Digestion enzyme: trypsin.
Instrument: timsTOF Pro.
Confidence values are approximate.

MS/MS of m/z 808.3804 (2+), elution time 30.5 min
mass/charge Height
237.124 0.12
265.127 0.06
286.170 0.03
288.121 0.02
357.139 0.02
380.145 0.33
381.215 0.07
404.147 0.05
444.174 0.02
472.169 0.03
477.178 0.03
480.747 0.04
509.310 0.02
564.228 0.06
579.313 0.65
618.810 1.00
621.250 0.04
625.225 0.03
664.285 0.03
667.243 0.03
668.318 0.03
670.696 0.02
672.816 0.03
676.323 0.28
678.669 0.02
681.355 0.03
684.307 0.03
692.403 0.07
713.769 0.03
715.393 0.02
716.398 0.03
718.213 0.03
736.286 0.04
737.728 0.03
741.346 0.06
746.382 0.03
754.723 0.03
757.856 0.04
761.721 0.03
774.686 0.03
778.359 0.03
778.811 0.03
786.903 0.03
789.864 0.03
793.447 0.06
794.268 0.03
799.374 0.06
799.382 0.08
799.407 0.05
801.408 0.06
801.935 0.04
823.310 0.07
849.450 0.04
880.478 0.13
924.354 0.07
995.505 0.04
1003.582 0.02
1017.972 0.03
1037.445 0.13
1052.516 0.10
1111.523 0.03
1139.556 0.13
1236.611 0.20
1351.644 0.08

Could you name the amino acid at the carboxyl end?
Lysine (K)

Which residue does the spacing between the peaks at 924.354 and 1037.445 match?
Gap 113.091: leucine or isoleucine (L/I), residue mass 113.084.

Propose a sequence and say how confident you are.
{"TYDPSGDSTLPTFSK": "very strong, 99%"}

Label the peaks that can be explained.
  618.810 y12^2+
  579.313 y5
  380.145 b3
  676.323 y13^2+
  1236.611 y12
  1037.445 b10
  880.478 y8
  1139.556 y11
  237.124 a2
  1052.516 y10
  1351.644 y13
  692.403 y6
  823.310 b8
  381.215 y3
  924.354 b9
  793.447 y7
  564.228 b5
  799.374 precursor-H2O^2+
  736.286 b7
  621.250 b6
  757.856 y14^2+
  995.505 y9
  444.174 internal-PSGDS
  357.139 internal-DPSG

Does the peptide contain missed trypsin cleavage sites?
Zero missed sites.

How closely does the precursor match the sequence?
Against the calculated m/z of 808.3779, the error is +3.0 ppm.

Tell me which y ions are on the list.
y3, y5, y6, y7, y8, y9, y10, y11, y12, y13 and y14.